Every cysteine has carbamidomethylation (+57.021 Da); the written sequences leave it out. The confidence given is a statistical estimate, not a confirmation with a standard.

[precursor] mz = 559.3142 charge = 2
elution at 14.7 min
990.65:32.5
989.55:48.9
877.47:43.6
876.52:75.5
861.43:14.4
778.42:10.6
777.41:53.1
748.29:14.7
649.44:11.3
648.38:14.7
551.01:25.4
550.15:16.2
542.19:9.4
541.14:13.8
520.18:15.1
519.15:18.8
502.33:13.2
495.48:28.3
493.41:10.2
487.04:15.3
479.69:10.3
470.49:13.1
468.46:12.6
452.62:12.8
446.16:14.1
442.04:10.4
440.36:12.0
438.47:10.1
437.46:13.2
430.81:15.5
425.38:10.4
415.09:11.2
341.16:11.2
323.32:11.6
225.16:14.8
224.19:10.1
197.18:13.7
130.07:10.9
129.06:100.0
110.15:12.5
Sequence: KLVEESREK - confident
Mods: none
Elemental formula: C47H84N14O17
Calculated mass: 1116.6139 Da
Precursor mass error: -0.0 ppm
Cleavages seen: 4 of 8
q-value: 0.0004
Species: Mus musculus
Neutral mass: 1116.614 Da
Order not shown by the fragments: E5-K9
Labelled peaks:
ion	m/z
y1-H2O+	129.06
b2-H2O+	224.19
b2-NH3+	225.16
b3-H2O+	323.32
b3+	341.16
y8++	495.48
y4-NH3+	502.33
precursor-H2O++	550.15
y5+	648.38
y6+	777.41
y6+ M+1	778.42
y7+	876.52
y7+ M+1	877.47
y8+	989.55
y8+ M+1	990.65

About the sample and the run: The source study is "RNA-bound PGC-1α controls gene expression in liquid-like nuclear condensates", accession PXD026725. The biological material was derived from Mus musculus. Proteins were proteolysed with trypsin. Fragments were measured at unit resolution, so match them within 0.5 m/z.